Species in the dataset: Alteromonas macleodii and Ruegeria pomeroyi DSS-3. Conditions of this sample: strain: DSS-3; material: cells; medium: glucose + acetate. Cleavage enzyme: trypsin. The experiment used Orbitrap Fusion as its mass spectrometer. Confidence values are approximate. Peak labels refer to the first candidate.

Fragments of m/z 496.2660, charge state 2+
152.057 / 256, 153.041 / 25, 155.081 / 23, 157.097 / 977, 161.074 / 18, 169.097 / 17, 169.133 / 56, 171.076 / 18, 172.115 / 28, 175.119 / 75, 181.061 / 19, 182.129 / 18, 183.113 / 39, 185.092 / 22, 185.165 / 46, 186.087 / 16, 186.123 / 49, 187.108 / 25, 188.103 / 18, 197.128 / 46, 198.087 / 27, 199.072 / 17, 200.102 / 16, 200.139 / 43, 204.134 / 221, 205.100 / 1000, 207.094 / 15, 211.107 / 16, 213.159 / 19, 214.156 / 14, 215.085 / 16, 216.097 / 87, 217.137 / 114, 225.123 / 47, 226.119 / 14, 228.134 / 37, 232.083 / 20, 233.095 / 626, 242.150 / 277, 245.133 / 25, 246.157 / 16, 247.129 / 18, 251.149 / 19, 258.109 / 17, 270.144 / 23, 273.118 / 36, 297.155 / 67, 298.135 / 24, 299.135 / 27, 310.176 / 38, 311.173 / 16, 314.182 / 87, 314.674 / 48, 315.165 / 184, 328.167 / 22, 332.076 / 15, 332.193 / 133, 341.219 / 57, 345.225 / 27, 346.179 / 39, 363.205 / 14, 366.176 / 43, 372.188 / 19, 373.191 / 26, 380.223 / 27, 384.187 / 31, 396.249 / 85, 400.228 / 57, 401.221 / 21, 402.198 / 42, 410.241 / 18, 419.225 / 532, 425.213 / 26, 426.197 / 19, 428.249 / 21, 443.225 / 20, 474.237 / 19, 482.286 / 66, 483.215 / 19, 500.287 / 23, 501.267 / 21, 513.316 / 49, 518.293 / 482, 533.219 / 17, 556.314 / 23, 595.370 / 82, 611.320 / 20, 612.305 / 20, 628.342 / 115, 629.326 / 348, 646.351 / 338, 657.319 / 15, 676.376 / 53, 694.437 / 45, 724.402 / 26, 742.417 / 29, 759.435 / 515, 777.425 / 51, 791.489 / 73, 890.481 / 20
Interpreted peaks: 186.087 internal QG, 186.123 y(2)-18, 187.108 y(2)-17, 188.103 internal SQ-28, 198.087 internal SQ-18, 200.139 internal QV-28, 204.134 y(2), 205.100 a(2), 214.156 internal IQ-28, 215.085 b(2)-18, 216.097 internal SQ, 217.137 internal MI-28, 228.134 internal QV, 233.095 b(2), 242.150 internal IQ, 245.133 internal MI, 273.118 internal SQG, 314.182 y(3)-18, 314.674 y(6)-18^2+, 315.165 y(3)-17, 328.167 b(3)-18, 332.193 y(3), 341.219 internal IQV, 346.179 b(3), 372.188 internal VSQG, 373.191 internal MIQ, 380.223 y(7)^2+, 402.198 y(4)-17, 419.225 y(4), 428.249 internal IQVS, 443.225 internal QVSQ, 474.237 b(4), 500.287 y(5)-18, 501.267 y(5)-17, 518.293 y(5), 628.342 y(6)-18, 629.326 y(6)-17, 646.351 y(6), 759.435 y(7), 890.481 y(8)
Peptide: TMIQVSQGK (confident, 99%)
Mods: none; Theoretical neutral mass: 990.5168 Da; Error: +0.6 ppm; Matched intensity: 65%; Backbone bonds with an ion: 7 of 8; Source protein: Ornithine cyclodeaminase/mu-crystallin family protein (SPO3832, Q5LLT9); Neutral mass: 990.517 Da; Order not shown by the fragments: G8-K9